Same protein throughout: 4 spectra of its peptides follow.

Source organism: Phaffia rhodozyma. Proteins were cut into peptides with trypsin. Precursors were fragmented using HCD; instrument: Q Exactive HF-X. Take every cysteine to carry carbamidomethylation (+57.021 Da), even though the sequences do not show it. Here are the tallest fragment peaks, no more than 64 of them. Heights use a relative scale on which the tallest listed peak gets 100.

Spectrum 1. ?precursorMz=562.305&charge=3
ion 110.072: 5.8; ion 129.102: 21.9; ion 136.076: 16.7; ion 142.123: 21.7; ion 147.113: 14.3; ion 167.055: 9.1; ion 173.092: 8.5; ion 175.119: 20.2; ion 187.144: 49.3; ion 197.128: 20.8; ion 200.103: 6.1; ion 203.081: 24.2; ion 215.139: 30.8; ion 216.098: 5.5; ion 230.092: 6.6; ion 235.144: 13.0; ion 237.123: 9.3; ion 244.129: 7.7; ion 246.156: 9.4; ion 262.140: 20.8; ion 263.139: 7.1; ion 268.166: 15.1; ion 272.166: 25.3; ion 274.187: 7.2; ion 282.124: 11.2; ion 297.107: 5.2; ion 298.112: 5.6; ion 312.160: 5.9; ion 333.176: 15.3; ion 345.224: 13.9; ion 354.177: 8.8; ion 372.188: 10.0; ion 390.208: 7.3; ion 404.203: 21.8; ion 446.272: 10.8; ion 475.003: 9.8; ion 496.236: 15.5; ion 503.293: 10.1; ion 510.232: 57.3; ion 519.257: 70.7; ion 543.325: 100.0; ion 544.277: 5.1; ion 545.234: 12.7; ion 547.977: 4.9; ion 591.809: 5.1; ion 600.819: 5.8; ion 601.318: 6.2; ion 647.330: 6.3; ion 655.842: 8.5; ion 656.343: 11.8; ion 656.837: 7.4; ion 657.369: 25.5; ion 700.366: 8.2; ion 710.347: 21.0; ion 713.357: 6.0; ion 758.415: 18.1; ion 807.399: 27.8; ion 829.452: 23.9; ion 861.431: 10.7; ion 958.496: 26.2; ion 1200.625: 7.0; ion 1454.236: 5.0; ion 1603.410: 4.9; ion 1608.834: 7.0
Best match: ITAAQK(+114.04)EATNPTAVR
Confidence: almost certain
Fragment assignments:
ion	m/z
y1	175.12
y2	274.19
y3	345.22
y4	446.27
y5	543.33
y5++	272.17
y6	657.37
y7	758.42
y8	829.45
y9	958.50
y10	1200.63
y10++	600.82
y12++	700.37
b2	215.14
y10-H2O++	591.81
y11-H2O++	655.84
b2-H2O	197.13
b3-H2O	268.17
a2	187.14
TA internal	173.09
AQ internal	200.10
TN internal	216.10
TAA internal	244.13
K(+114.04)E-H2O internal	354.18
K(+114.04)E internal	372.19
y10++ isotope	601.32
y11-H2O++ isotope	656.34

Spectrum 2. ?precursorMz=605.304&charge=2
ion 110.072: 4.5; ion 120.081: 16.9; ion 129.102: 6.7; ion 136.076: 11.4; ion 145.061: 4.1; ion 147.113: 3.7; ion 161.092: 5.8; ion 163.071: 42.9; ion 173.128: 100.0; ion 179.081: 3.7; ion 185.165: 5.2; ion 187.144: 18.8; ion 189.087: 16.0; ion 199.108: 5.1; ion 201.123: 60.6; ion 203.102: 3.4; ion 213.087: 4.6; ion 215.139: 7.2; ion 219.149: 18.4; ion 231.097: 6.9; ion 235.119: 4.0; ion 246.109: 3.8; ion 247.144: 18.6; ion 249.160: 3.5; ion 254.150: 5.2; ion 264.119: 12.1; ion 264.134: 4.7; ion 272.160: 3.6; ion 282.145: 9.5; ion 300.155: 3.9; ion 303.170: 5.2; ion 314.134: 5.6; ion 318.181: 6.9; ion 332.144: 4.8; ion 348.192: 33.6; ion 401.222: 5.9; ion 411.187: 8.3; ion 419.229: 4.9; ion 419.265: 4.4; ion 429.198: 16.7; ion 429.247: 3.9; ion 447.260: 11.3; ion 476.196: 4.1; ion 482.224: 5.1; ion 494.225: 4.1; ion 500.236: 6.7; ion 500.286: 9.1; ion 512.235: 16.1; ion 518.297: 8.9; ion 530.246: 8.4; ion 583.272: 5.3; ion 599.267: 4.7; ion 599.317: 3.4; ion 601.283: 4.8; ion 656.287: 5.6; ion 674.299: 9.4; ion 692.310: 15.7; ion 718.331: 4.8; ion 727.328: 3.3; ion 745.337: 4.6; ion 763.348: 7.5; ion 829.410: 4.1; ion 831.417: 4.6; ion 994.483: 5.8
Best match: TVFVAPTTETSG
Confidence: almost certain
Fragment assignments:
ion	m/z
y2	163.07
y3	264.12
y7	692.31
y8	763.35
b2	201.12
b3	348.19
b4	447.26
b5	518.30
y2-H2O	145.06
y3-H2O	246.11
y5-H2O	476.20
y7-H2O	674.30
y8-H2O	745.34
b4-H2O	429.25
b5-H2O	500.29
a2	173.13
a4	419.27
TS-CO internal	161.09
TS internal	189.09
PT internal	199.11
TT internal	203.10
TE-H2O internal	213.09
VF-CO internal	219.15
TE internal	231.10
VF internal	247.14
PTT-H2O internal	282.15
PTT internal	300.16
TTE-H2O internal	314.13
FVA internal	318.18
TTE internal	332.14
PTTE internal	429.20
PTTET internal	530.25
F immonium	120.08

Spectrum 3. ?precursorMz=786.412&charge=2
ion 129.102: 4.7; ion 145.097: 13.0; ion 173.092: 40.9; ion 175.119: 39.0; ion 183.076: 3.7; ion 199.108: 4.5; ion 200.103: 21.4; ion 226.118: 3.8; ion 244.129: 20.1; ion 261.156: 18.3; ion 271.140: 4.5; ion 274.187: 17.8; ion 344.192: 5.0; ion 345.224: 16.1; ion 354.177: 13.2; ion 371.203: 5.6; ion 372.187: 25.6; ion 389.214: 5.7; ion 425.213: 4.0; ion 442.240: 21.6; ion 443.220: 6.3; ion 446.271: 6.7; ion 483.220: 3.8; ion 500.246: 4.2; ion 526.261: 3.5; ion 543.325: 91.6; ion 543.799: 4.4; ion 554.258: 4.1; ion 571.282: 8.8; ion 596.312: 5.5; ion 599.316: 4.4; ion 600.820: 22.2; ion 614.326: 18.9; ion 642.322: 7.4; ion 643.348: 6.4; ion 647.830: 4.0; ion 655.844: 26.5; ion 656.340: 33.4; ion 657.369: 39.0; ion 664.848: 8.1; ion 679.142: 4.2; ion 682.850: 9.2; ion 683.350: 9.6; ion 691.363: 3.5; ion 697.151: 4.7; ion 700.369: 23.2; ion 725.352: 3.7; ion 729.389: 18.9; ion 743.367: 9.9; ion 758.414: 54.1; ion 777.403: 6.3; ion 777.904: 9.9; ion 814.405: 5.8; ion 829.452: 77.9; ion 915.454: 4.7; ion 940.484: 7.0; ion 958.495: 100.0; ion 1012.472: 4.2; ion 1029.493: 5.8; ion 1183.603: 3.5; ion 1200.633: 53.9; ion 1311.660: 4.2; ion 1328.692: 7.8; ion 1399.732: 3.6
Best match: TAAQK(+114.04)EATNPTAVR
Confidence: almost certain
Fragment assignments:
ion	m/z
y1	175.12
y2	274.19
y3	345.22
y4	446.27
y5	543.33
y6	657.37
y7	758.41
y8	829.45
y9	958.50
y10	1200.63
y10++	600.82
y11	1328.69
y11++	664.85
y12	1399.73
y12++	700.37
b2	173.09
b3	244.13
b4	372.19
b5	614.33
b6	743.37
b7	814.41
b8	915.45
b9	1029.49
y9-H2O	940.48
y10-NH3	1183.60
y11-NH3	1311.66
y11-H2O++	655.84
y11-NH3++	656.34
y12-H2O++	691.36
b3-H2O	226.12
b4-H2O	354.18
b5-H2O	596.31
b6-H2O	725.35
b9-NH3	1012.47
a2	145.10
a4	344.19
p-H2O++	777.40
p-NH3++	777.90
PT internal	199.11
AQ internal	200.10
AAQ internal	271.14
QK(+114.04) internal	371.20
AQK(+114.04) internal	442.24
QK(+114.04)E internal	500.25
AQK(+114.04)E internal	571.28

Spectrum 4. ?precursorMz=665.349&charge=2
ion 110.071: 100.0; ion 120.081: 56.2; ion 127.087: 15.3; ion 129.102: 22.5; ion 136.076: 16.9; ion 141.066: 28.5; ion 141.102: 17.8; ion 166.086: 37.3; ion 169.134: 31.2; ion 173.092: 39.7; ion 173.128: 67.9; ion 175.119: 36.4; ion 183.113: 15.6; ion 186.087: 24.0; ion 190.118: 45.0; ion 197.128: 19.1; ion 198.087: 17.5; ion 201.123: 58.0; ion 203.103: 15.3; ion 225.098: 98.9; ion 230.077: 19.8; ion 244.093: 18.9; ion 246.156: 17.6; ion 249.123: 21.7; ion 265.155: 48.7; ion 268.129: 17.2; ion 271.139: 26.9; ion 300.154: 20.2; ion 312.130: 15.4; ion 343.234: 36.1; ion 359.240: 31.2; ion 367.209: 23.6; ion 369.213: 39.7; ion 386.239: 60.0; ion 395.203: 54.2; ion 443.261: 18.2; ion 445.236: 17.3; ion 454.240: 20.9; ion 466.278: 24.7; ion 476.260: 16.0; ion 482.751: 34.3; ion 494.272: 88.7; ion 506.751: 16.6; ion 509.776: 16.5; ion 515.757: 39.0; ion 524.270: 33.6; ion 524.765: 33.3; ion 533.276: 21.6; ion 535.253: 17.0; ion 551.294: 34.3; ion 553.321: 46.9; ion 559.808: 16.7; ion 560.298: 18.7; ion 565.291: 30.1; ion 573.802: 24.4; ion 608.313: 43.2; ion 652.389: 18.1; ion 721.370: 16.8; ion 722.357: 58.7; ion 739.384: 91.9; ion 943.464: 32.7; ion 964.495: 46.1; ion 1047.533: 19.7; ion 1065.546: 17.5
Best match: HSGLVNNK(+114.04)TVF
Confidence: almost certain
Fragment assignments:
ion	m/z
y1	166.09
y2	265.16
b2	225.10
b4	395.20
b5	494.27
b6	608.31
b7	722.36
b8	964.50
b8++	482.75
b9	1065.55
b9++	533.28
b5-H2O	476.26
b9-H2O	1047.53
b9-H2O++	524.27
b9-NH3++	524.77
b10-H2O++	573.80
a4	367.21
a5	466.28
K(+114.04)TV internal	443.26
H immonium	110.07
F immonium	120.08

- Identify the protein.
  60S ribosomal protein L28 (A0A0F7SGH5).

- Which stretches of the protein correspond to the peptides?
  HSGLVNNKTVF (42-52), TVFVAPTTETSG (50-61), ITAAQKEATNPTAVR (122-136), TAAQKEATNPTAVR (123-136).

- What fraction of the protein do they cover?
  The peptides include 35 of the 152 residues of the protein (23%).